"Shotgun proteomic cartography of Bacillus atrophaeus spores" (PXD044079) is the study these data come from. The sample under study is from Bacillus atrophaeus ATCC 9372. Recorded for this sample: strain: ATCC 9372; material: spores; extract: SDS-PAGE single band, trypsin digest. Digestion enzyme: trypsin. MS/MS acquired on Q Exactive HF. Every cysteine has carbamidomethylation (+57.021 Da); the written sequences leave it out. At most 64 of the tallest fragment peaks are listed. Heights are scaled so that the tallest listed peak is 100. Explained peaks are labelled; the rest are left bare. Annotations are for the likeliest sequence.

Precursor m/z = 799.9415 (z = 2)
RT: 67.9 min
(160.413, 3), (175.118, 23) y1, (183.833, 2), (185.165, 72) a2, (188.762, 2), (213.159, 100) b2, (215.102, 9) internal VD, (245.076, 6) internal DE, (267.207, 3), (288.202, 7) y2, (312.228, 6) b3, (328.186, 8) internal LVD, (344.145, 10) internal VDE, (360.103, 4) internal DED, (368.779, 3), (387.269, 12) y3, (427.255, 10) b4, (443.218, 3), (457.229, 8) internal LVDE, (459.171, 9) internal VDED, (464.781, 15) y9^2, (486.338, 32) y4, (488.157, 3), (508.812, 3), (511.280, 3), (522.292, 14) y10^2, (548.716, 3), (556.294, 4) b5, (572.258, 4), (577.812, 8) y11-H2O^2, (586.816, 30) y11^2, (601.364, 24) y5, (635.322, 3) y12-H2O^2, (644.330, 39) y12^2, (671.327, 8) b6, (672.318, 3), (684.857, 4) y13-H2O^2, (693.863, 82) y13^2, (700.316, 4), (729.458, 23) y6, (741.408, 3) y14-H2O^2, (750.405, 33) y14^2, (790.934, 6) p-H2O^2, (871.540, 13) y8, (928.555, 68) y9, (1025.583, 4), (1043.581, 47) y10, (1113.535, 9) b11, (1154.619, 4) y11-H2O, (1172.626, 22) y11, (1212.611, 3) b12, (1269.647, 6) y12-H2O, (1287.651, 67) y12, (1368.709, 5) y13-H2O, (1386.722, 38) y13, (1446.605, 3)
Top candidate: VLVDEDGAAKDVVIR, probability 99%
Mods: none
Chemical formula: C69H119N19O24
Theoretical neutral mass: 1597.8675 Da
Precursor mass error: +0.6 ppm
Explained intensity: 95%
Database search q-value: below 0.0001
Neutral mass: 1597.868 Da
Order not shown by the fragments: none